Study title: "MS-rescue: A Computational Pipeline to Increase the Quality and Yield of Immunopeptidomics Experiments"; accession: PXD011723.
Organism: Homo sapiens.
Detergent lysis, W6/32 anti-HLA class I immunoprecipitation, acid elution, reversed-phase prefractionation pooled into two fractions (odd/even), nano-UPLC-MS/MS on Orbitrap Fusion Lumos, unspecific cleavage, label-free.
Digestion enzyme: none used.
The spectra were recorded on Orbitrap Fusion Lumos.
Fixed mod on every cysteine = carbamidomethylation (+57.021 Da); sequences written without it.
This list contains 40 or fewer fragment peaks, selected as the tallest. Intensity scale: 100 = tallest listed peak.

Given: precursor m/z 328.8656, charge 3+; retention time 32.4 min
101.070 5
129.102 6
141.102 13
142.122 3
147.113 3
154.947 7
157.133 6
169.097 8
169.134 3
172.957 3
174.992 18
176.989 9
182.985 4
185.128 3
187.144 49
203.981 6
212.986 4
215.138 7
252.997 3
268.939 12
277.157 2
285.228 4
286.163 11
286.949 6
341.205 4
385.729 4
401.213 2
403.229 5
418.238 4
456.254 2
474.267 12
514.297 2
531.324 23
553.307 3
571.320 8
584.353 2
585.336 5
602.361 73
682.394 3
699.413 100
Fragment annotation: y1-H2O+ at 129.102; internal AP-CO at 141.102; y1+ at 147.113; internal LA-CO at 157.133; internal AP at 169.097; internal LA at 185.128; a2+ at 187.144; b2+ at 215.138; y6-H2O++ at 341.205; y7++ at 385.729; y3-NH3+ at 401.213; y3+ at 418.238; internal AIRD at 456.254; y4-NH3+ at 514.297; y4+ at 531.324; internal PAIRD at 553.307; y5-H2O+ at 584.353; y5-NH3+ at 585.336; y5+ at 602.361; y6+ at 699.413
Peptide call: TLAPAIRDK (0.99)
PTMs: none
Chemical formula: C43H77N13O13
Share of listed intensity explained: 72%
Bonds covered: 6 of 8
From protein: ATP-dependent RNA helicase DDX24 (DDX24, Q9GZR7)
Residues: 222-230
Residues the ladder does not order: T1-L2, R7-D8